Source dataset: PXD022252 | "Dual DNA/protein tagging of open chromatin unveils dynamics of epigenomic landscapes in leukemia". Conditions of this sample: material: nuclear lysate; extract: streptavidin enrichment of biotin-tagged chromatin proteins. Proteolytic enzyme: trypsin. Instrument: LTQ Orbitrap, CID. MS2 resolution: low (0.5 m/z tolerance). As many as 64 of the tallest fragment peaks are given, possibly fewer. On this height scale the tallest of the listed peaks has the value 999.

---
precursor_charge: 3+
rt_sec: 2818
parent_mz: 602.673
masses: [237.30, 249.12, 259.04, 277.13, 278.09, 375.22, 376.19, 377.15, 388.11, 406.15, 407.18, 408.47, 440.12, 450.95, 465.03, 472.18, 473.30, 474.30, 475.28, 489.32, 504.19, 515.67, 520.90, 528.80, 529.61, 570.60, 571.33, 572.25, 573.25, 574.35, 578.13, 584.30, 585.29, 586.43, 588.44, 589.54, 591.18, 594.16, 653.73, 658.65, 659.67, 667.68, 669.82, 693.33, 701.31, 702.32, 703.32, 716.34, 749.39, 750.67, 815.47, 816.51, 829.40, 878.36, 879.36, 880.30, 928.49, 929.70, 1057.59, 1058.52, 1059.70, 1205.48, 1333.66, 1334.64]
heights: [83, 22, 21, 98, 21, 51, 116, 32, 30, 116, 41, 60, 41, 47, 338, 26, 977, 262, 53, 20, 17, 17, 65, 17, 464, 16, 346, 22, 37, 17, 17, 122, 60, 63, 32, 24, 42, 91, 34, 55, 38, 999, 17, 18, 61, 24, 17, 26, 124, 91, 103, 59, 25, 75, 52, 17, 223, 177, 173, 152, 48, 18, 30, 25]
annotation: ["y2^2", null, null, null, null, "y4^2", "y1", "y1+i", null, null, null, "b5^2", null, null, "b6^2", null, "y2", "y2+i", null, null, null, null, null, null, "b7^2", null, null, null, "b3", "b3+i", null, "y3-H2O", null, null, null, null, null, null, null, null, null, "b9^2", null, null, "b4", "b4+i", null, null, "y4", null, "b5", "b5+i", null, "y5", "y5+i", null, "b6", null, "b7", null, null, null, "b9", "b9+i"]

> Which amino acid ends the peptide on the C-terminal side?
It is lysine (K).

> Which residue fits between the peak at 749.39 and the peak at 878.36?
The spacing comes out at 128.97. That corresponds to glutamate (E), residue mass 129.04.

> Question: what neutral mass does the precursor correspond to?
1804.997 Da, found by subtracting 1.00728 from the m/z and multiplying the difference by 3.

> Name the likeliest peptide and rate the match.
(+229.16)-TEIQNIEFEPK(+229.16)
How sure: 0.99
Lower-ranked matches: nothing close

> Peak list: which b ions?
b3, b4, b5, b6, b7 and b9.

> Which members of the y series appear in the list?
y1, y2, y4 and y5.

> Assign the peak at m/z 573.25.
m/z: 573.25 | Ion: b3 | Description: the first 3 residues (TEI), charge 1+